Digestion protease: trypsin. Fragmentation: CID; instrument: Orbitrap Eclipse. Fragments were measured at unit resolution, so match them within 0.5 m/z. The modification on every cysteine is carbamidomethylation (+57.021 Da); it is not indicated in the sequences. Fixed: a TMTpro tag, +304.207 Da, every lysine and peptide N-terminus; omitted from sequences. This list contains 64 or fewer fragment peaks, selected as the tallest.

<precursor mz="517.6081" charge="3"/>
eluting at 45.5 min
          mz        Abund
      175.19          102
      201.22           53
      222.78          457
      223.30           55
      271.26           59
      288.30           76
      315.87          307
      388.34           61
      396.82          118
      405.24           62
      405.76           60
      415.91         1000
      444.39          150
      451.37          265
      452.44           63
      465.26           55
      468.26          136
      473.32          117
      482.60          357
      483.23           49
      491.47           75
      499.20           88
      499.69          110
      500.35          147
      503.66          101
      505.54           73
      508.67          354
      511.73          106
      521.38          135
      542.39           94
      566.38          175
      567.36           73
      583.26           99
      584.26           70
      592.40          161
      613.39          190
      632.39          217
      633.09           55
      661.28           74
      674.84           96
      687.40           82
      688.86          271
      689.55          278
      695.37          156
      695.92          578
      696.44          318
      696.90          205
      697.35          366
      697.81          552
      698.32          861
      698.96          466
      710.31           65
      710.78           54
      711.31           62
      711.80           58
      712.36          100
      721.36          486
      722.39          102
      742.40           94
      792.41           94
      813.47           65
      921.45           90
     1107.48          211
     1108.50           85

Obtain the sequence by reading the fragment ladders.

The precursor appears at m/z 517.6081 with charge 3+; its neutral mass is 1549.802 Da.

y series, read from the C-terminus, starting from water plus a proton (19.018):
y1 175.19: +156.17 = R
y2 288.30: +113.11 = L/I
y3 444.39: +156.09 = R
Delta mass, final y ion to intact peptide (MH+): 1106.42 = residues left unassigned

b ladder from the N-terminus, baseline proton = 1.007:
b2 521.38: +520.37 = possibly D + T, or E + S, after taking off the terminal +304.21 (order not shown)
b3 592.40: +71.02 = A
b4 721.36: +128.96 = E
b5 792.41: +71.05 = A
b6 921.45: +129.04 = E
b ion 1107.48: +186.03 = possibly W, or A + D, or E + G, or S + V (order not shown)
Mass difference, last b ion to MH+ minus H2O: 425.32 = residues left unassigned

These steps get as far as {520.37}AEAE{186.03}RLR, leaving the gaps open. Mass does not tell L from I, so L stands for either.

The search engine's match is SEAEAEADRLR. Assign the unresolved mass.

520.37 Da is [TMTpro]-SE, whose residues add up to 520.282.
186.03 Da is AD, whose residues add up to 186.064.
The whole peptide comes to 1549.802 Da, against 1549.802 measured.

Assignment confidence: 0.99
Marked peaks:
ion	m/z
y1	175.19
y3^2+	222.78
y2	288.30
y5^2+	315.87
b5^2+	396.82
y7^2+	415.91
y3	444.39
precursor-H2O^3+	511.73
b2	521.38
y4-NH3	542.39
b3	592.40
y5-NH3	613.39
b9^2+	632.39
b10^2+	688.86
b4	721.36
b4 isotope	722.39
y6-NH3	742.40
b5	792.41
y7-NH3	813.47
b6	921.45
b8	1107.48
b8 isotope	1108.50